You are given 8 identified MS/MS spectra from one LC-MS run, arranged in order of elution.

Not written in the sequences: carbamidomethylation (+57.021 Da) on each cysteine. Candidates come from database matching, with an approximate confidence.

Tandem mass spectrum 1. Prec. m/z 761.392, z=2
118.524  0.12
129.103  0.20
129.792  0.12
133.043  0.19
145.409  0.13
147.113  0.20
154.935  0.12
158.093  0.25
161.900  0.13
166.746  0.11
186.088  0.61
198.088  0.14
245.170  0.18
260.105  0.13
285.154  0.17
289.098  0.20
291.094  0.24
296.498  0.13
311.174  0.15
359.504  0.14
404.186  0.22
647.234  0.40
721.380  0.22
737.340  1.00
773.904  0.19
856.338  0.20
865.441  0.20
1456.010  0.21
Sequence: NAVCIVKPNYSEK
Conf.: 90%
Mods: only the fixed ones
Formula: C66H108N18O21S
Theoretical neutral mass: 1520.7657 Da
Fragment assignments:
118.524  0.12 = unknown
129.103  0.20 = y(1)-H2O
129.792  0.12 = unknown
133.043  0.19 = immonium C(cam)
145.409  0.13 = unknown
147.113  0.20 = y(1)
154.935  0.12 = unknown
158.093  0.25 = a(2)
161.900  0.13 = unknown
166.746  0.11 = unknown
186.088  0.61 = b(2)
198.088  0.14 = unknown
245.170  0.18 = unknown
260.105  0.13 = unknown
285.154  0.17 = b(3)
289.098  0.20 = unknown
291.094  0.24 = unknown
296.498  0.13 = unknown
311.174  0.15 = unknown
359.504  0.14 = unknown
404.186  0.22 = unknown
647.234  0.40 = unknown
721.380  0.22 = unknown
737.340  1.00 = y(6)
773.904  0.19 = unknown
856.338  0.20 = unknown
865.441  0.20 = y(7)
1456.010  0.21 = unknown

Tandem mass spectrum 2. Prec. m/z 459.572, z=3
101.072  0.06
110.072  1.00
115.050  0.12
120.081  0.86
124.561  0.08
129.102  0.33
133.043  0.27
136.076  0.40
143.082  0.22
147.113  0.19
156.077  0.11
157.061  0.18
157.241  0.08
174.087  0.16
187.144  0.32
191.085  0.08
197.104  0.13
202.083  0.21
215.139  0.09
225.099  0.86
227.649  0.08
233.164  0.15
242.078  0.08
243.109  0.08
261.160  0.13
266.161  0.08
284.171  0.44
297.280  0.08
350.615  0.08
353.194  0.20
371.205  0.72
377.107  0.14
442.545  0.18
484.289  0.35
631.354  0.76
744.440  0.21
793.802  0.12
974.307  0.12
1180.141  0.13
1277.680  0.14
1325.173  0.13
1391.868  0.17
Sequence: NSGCTIIFISHK
Conf.: 99%
Mods: only the fixed ones
Formula: C60H97N17O18S
Theoretical neutral mass: 1375.6918 Da
Fragment assignments:
101.072  0.06 = unknown
110.072  1.00 = immonium H
115.050  0.12 = unknown
120.081  0.86 = immonium F
124.561  0.08 = unknown
129.102  0.33 = y(1)-H2O
133.043  0.27 = immonium C(cam)
136.076  0.40 = unknown
143.082  0.22 = unknown
147.113  0.19 = y(1)
156.077  0.11 = unknown
157.061  0.18 = unknown
157.241  0.08 = unknown
174.087  0.16 = a(2)
187.144  0.32 = internal-TI-CO
191.085  0.08 = unknown
197.104  0.13 = internal-SH-CO
202.083  0.21 = b(2)
215.139  0.09 = internal-TI
225.099  0.86 = internal-SH
227.649  0.08 = unknown
233.164  0.15 = internal-IF-CO
242.078  0.08 = b(3)-NH3
243.109  0.08 = unknown
261.160  0.13 = internal-IF
266.161  0.08 = y(2)-H2O
284.171  0.44 = y(2)
297.280  0.08 = unknown
350.615  0.08 = unknown
353.194  0.20 = y(3)-H2O
371.205  0.72 = y(3)
377.107  0.14 = unknown
442.545  0.18 = unknown
484.289  0.35 = y(4)
631.354  0.76 = y(5)
744.440  0.21 = y(6)
793.802  0.12 = unknown
974.307  0.12 = unknown
1180.141  0.13 = unknown
1277.680  0.14 = unknown
1325.173  0.13 = unknown
1391.868  0.17 = unknown

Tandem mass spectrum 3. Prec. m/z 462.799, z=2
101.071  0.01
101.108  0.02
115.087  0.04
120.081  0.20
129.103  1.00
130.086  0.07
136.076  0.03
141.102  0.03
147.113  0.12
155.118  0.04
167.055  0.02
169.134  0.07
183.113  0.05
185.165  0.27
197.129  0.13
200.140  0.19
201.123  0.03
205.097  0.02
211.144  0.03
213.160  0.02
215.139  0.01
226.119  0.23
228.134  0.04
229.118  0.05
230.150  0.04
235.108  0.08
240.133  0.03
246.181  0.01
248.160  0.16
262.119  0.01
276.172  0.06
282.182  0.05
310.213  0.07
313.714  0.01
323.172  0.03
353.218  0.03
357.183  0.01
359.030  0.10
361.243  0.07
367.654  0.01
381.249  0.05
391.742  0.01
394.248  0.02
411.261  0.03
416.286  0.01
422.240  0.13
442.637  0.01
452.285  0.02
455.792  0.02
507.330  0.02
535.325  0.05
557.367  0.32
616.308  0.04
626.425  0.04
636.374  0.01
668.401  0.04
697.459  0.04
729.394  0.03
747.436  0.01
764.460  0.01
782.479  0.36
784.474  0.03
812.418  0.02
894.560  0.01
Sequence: NIAPLAVVK
Conf.: 90%
Mods: none
Formula: C43H77N11O11
Theoretical neutral mass: 923.5804 Da
Fragment assignments:
101.071  0.01 = unknown
101.108  0.02 = immonium K
115.087  0.04 = unknown
120.081  0.20 = unknown
129.103  1.00 = y(1)-H2O
130.086  0.07 = y(1)-NH3
136.076  0.03 = unknown
141.102  0.03 = unknown
147.113  0.12 = y(1)
155.118  0.04 = unknown
167.055  0.02 = unknown
169.134  0.07 = unknown
183.113  0.05 = unknown
185.165  0.27 = unknown
197.129  0.13 = unknown
200.140  0.19 = a(2)
201.123  0.03 = unknown
205.097  0.02 = unknown
211.144  0.03 = unknown
213.160  0.02 = unknown
215.139  0.01 = unknown
226.119  0.23 = unknown
228.134  0.04 = b(2)
229.118  0.05 = unknown
230.150  0.04 = unknown
235.108  0.08 = unknown
240.133  0.03 = unknown
246.181  0.01 = y(2)
248.160  0.16 = unknown
262.119  0.01 = unknown
276.172  0.06 = unknown
282.182  0.05 = unknown
310.213  0.07 = unknown
313.714  0.01 = y(6)²⁺
323.172  0.03 = unknown
353.218  0.03 = unknown
357.183  0.01 = unknown
359.030  0.10 = unknown
361.243  0.07 = unknown
367.654  0.01 = unknown
381.249  0.05 = unknown
391.742  0.01 = unknown
394.248  0.02 = unknown
411.261  0.03 = unknown
416.286  0.01 = y(4)
422.240  0.13 = unknown
442.637  0.01 = unknown
452.285  0.02 = unknown
455.792  0.02 = unknown
507.330  0.02 = unknown
535.325  0.05 = unknown
557.367  0.32 = unknown
616.308  0.04 = unknown
626.425  0.04 = y(6)
636.374  0.01 = unknown
668.401  0.04 = unknown
697.459  0.04 = y(7)
729.394  0.03 = unknown
747.436  0.01 = unknown
764.460  0.01 = unknown
782.479  0.36 = unknown
784.474  0.03 = unknown
812.418  0.02 = unknown
894.560  0.01 = unknown

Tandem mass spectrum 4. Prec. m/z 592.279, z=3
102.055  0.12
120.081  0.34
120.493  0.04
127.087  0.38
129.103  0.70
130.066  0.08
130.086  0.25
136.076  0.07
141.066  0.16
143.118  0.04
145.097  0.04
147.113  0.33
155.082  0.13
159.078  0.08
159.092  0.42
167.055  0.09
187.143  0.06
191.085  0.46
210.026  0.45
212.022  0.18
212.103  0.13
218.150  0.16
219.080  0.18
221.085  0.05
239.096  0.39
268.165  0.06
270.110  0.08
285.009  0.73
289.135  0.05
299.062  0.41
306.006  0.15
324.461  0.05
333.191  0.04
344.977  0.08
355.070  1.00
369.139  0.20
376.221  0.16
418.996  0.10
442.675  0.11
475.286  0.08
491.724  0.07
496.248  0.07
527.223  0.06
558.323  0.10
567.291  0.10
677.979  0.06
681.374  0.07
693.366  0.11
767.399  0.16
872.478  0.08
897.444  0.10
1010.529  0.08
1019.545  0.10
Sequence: M(ox)AGTEWFDKAM(ox)VGTAK
Conf.: 90%
Mods: oxidation on M1 and oxidation on M11
Formula: C77H119N19O25S2
Theoretical neutral mass: 1773.8066 Da
Fragment assignments:
102.055  0.12 = immonium E
120.081  0.34 = immonium F
120.493  0.04 = unknown
127.087  0.38 = unknown
129.103  0.70 = y(1)-H2O
130.066  0.08 = unknown
130.086  0.25 = y(1)-NH3
136.076  0.07 = unknown
141.066  0.16 = unknown
143.118  0.04 = unknown
145.097  0.04 = unknown
147.113  0.33 = y(1)
155.082  0.13 = b(2)-CH4SO
159.078  0.08 = unknown
159.092  0.42 = immonium W
167.055  0.09 = unknown
187.143  0.06 = unknown
191.085  0.46 = a(2)
210.026  0.45 = unknown
212.022  0.18 = unknown
212.103  0.13 = b(3)-CH4SO
218.150  0.16 = y(2)
219.080  0.18 = b(2)
221.085  0.05 = unknown
239.096  0.39 = unknown
268.165  0.06 = unknown
270.110  0.08 = unknown
285.009  0.73 = unknown
289.135  0.05 = unknown
299.062  0.41 = unknown
306.006  0.15 = unknown
324.461  0.05 = unknown
333.191  0.04 = unknown
344.977  0.08 = unknown
355.070  1.00 = unknown
369.139  0.20 = unknown
376.221  0.16 = y(4)
418.996  0.10 = unknown
442.675  0.11 = unknown
475.286  0.08 = y(5)
491.724  0.07 = unknown
496.248  0.07 = unknown
527.223  0.06 = unknown
558.323  0.10 = y(6)-CH4SO
567.291  0.10 = unknown
677.979  0.06 = unknown
681.374  0.07 = unknown
693.366  0.11 = y(7)
767.399  0.16 = unknown
872.478  0.08 = unknown
897.444  0.10 = unknown
1010.529  0.08 = unknown
1019.545  0.10 = unknown

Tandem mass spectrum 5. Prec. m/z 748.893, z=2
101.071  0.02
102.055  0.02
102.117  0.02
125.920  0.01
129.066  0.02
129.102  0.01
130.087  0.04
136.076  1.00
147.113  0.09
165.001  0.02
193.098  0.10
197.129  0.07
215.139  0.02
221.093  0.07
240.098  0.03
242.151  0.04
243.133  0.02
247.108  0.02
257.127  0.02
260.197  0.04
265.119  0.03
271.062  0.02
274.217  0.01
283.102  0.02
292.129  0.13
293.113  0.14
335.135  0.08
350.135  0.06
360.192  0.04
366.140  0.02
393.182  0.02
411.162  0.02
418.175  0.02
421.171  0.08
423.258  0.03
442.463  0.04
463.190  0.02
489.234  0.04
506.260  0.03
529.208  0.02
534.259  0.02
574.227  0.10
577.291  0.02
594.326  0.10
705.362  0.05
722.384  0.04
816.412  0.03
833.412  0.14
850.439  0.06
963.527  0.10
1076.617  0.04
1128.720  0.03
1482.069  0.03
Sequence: AGYELIQQGNYIK
Conf.: 99%
Mods: none
Formula: C68H105N17O21
Theoretical neutral mass: 1495.7671 Da
Fragment assignments:
101.071  0.02 = a(2)
102.055  0.02 = immonium E
102.117  0.02 = unknown
125.920  0.01 = unknown
129.066  0.02 = b(2)
129.102  0.01 = y(1)-H2O
130.087  0.04 = y(1)-NH3
136.076  1.00 = immonium Y
147.113  0.09 = y(1)
165.001  0.02 = unknown
193.098  0.10 = internal-GY-CO
197.129  0.07 = unknown
215.139  0.02 = internal-EL-CO
221.093  0.07 = internal-GY
240.098  0.03 = unknown
242.151  0.04 = internal-IQ
243.133  0.02 = internal-EL
247.108  0.02 = unknown
257.127  0.02 = internal-QQ
260.197  0.04 = y(2)
265.119  0.03 = internal-YE-CO
271.062  0.02 = unknown
274.217  0.01 = unknown
283.102  0.02 = unknown
292.129  0.13 = b(3)
293.113  0.14 = internal-YE
335.135  0.08 = internal-GNY
350.135  0.06 = internal-GYE
360.192  0.04 = unknown
366.140  0.02 = unknown
393.182  0.02 = unknown
411.162  0.02 = unknown
418.175  0.02 = unknown
421.171  0.08 = b(4)
423.258  0.03 = y(3)
442.463  0.04 = unknown
463.190  0.02 = unknown
489.234  0.04 = unknown
506.260  0.03 = a(5)
529.208  0.02 = unknown
534.259  0.02 = b(5)
574.227  0.10 = unknown
577.291  0.02 = unknown
594.326  0.10 = y(5)
705.362  0.05 = y(6)-NH3
722.384  0.04 = y(6)
816.412  0.03 = unknown
833.412  0.14 = y(7)-NH3
850.439  0.06 = y(7)
963.527  0.10 = y(8)
1076.617  0.04 = y(9)
1128.720  0.03 = unknown
1482.069  0.03 = unknown

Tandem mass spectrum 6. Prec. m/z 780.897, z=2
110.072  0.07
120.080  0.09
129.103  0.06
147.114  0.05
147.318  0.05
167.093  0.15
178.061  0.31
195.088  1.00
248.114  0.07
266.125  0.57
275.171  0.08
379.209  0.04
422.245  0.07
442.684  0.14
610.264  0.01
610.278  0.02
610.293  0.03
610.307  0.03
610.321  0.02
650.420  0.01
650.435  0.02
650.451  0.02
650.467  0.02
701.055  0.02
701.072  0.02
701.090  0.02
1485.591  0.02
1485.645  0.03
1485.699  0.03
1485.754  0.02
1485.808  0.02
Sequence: GHAIEAASLTGMFGAK
Conf.: 90%
Mods: none
Formula: C68H109N19O21S
Theoretical neutral mass: 1559.7766 Da
Fragment assignments:
110.072  0.07 = immonium H
120.080  0.09 = immonium F
129.103  0.06 = y(1)-H2O
147.114  0.05 = y(1)
147.318  0.05 = unknown
167.093  0.15 = a(2)
178.061  0.31 = unknown
195.088  1.00 = b(2)
248.114  0.07 = b(3)-H2O
266.125  0.57 = b(3)
275.171  0.08 = y(3)
379.209  0.04 = b(4)
422.245  0.07 = y(4)
442.684  0.14 = unknown
610.264  0.01 = unknown
610.278  0.02 = unknown
610.293  0.03 = unknown
610.307  0.03 = y(6)
610.321  0.02 = unknown
650.420  0.01 = unknown
650.435  0.02 = unknown
650.451  0.02 = unknown
650.467  0.02 = unknown
701.055  0.02 = unknown
701.072  0.02 = unknown
701.090  0.02 = unknown
1485.591  0.02 = unknown
1485.645  0.03 = unknown
1485.699  0.03 = unknown
1485.754  0.02 = y(15)-H2O
1485.808  0.02 = unknown

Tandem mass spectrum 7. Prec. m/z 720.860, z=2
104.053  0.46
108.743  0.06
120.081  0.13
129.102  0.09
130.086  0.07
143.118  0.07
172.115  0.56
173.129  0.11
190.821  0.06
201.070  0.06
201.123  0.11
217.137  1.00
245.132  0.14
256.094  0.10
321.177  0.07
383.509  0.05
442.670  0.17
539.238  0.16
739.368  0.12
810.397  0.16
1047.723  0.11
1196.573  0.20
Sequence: MLGSEIASLSMSSK
Conf.: 90%
Mods: none
Formula: C59H105N15O22S2
Theoretical neutral mass: 1439.7000 Da
Fragment assignments:
104.053  0.46 = immonium M
108.743  0.06 = unknown
120.081  0.13 = unknown
129.102  0.09 = y(1)-H2O
130.086  0.07 = y(1)-NH3
143.118  0.07 = unknown
172.115  0.56 = unknown
173.129  0.11 = internal-SL-CO
190.821  0.06 = unknown
201.070  0.06 = unknown
201.123  0.11 = internal-SL
217.137  1.00 = a(2)
245.132  0.14 = b(2)
256.094  0.10 = unknown
321.177  0.07 = y(3)
383.509  0.05 = unknown
442.670  0.17 = unknown
539.238  0.16 = unknown
739.368  0.12 = y(7)
810.397  0.16 = y(8)
1047.723  0.11 = unknown
1196.573  0.20 = y(12)

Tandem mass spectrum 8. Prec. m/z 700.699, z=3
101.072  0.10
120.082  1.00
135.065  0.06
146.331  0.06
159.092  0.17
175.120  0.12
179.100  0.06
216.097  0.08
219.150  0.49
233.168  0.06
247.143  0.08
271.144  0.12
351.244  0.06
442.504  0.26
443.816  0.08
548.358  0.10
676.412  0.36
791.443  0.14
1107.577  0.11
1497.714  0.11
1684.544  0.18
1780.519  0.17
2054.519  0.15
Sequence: FVEGYGLQVTNTDGAFIIR
Conf.: 90%
Mods: none
Formula: C96H146N24O29
Theoretical neutral mass: 2099.0688 Da
Fragment assignments:
101.072  0.10 = immonium Q
120.082  1.00 = immonium F
135.065  0.06 = unknown
146.331  0.06 = unknown
159.092  0.17 = unknown
175.120  0.12 = y(1)
179.100  0.06 = unknown
216.097  0.08 = internal-TN
219.150  0.49 = a(2)
233.168  0.06 = unknown
247.143  0.08 = b(2)
271.144  0.12 = unknown
351.244  0.06 = unknown
442.504  0.26 = unknown
443.816  0.08 = unknown
548.358  0.10 = y(4)
676.412  0.36 = y(6)
791.443  0.14 = y(7)
1107.577  0.11 = y(10)
1497.714  0.11 = unknown
1684.544  0.18 = unknown
1780.519  0.17 = unknown
2054.519  0.15 = unknown

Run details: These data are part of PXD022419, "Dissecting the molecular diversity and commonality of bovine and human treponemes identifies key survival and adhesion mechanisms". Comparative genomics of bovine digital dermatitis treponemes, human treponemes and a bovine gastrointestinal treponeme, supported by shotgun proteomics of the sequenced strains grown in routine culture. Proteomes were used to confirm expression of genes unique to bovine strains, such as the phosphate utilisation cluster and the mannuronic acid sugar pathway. Sample conditions: material: cell pellet. The protease here was trypsin. MS/MS acquired on Q Exactive.